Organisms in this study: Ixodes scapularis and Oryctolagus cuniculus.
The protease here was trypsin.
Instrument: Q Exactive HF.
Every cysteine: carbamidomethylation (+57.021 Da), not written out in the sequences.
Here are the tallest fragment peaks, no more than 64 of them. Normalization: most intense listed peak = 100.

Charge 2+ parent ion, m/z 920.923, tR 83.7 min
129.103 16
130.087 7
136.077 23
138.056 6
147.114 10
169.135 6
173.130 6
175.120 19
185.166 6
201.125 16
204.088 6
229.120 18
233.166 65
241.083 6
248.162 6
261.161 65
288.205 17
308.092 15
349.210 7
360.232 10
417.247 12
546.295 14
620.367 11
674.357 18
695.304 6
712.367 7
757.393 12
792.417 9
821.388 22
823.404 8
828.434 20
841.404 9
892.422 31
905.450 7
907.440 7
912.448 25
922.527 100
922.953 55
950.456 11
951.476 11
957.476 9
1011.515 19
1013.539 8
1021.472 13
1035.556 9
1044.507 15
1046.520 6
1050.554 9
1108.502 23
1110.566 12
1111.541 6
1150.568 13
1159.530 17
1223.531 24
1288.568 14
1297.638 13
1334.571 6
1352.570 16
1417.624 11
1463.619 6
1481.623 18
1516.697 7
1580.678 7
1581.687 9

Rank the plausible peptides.
FLVEEDSEAM(ox)QEELR
Posterior probability: 0.99

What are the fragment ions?
175.120: y1 | 288.205: y2 | 417.247: y3 | 546.295: y4 | 674.357: y5 | 821.388: y6 | 892.422: y7 | 1021.472: y8 | 1108.502: y9 | 1223.531: y10 | 1352.570: y11 | 1481.623: y12 | 1580.678: y13 | 261.161: b2 | 360.232: b3 | 757.393: y6-CH4SO | 957.476: y8-CH4SO | 1044.507: y9-CH4SO | 1159.530: y10-CH4SO | 1288.568: y11-CH4SO | 1334.571: y11-H2O | 1417.624: y12-CH4SO | 1463.619: y12-H2O | 1516.697: y13-CH4SO | 233.166: a2 | 1581.687: y13 iso1

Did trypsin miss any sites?
Missed sites: 0.

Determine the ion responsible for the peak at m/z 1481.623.
The annotation at m/z 1481.623 is y12, which stands for the last 12 residues (EEDSEAMQEELR), charge 1+.

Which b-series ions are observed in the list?
b2 and b3.